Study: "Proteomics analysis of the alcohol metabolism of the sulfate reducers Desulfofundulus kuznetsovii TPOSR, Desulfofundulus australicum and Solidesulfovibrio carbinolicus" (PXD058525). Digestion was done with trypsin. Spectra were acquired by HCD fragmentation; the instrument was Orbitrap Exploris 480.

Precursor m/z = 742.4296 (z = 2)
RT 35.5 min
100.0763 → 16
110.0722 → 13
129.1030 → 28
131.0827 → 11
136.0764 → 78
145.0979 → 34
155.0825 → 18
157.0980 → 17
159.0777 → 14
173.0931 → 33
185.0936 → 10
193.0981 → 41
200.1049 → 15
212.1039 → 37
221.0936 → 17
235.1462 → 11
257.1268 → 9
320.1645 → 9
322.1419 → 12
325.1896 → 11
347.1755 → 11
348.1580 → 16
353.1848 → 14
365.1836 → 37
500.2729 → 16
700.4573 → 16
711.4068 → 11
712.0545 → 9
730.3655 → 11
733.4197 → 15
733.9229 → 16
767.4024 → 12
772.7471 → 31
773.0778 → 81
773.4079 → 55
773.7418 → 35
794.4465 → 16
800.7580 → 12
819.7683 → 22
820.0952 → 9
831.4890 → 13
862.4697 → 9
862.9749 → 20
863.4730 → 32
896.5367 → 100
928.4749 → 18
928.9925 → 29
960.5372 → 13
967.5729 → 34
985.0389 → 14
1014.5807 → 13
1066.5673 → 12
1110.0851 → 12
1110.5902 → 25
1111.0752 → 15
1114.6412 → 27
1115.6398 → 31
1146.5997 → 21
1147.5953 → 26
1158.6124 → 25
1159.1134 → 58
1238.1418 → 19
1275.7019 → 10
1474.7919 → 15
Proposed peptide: QAGLFAPGAAALLAGR, probable, 90%
Modified residues: none | Molecular formula: C67H110N20O18 | Calculated monoisotopic mass: 1482.8307 Da | Bonds covered: 5 of 15 | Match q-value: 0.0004 | Protein match: Aldehyde ferredoxin oxidoreductase (C3Y92_15385, A0A4P6HMS6) | Residues: 334-349 | Precursor neutral mass: 1482.845 Da | Order taken from the database: Q1-A2, P7-R16
Peak identities:
100.0763 → 16 <?>
110.0722 → 13 <?>
129.1030 → 28 <?>
131.0827 → 11 <?>
136.0764 → 78 <?>
145.0979 → 34 <?>
155.0825 → 18 <?>
157.0980 → 17 <?>
159.0777 → 14 <?>
173.0931 → 33 <?>
185.0936 → 10 <?>
193.0981 → 41 <?>
200.1049 → 15 <b2>
212.1039 → 37 <?>
221.0936 → 17 <?>
235.1462 → 11 <?>
257.1268 → 9 <b3>
320.1645 → 9 <?>
322.1419 → 12 <?>
325.1896 → 11 <?>
347.1755 → 11 <?>
348.1580 → 16 <?>
353.1848 → 14 <b4-NH3>
365.1836 → 37 <?>
500.2729 → 16 <?>
700.4573 → 16 <?>
711.4068 → 11 <?>
712.0545 → 9 <?>
730.3655 → 11 <?>
733.4197 → 15 <parent-H2O++>
733.9229 → 16 <parent-NH3++>
767.4024 → 12 <?>
772.7471 → 31 <?>
773.0778 → 81 <?>
773.4079 → 55 <?>
773.7418 → 35 <?>
794.4465 → 16 <?>
800.7580 → 12 <?>
819.7683 → 22 <?>
820.0952 → 9 <?>
831.4890 → 13 <?>
862.4697 → 9 <?>
862.9749 → 20 <?>
863.4730 → 32 <?>
896.5367 → 100 <y10>
928.4749 → 18 <?>
928.9925 → 29 <?>
960.5372 → 13 <?>
967.5729 → 34 <y11>
985.0389 → 14 <?>
1014.5807 → 13 <?>
1066.5673 → 12 <?>
1110.0851 → 12 <?>
1110.5902 → 25 <?>
1111.0752 → 15 <?>
1114.6412 → 27 <y12>
1115.6398 → 31 <y12 iso1>
1146.5997 → 21 <?>
1147.5953 → 26 <?>
1158.6124 → 25 <?>
1159.1134 → 58 <?>
1238.1418 → 19 <?>
1275.7019 → 10 <?>
1474.7919 → 15 <?>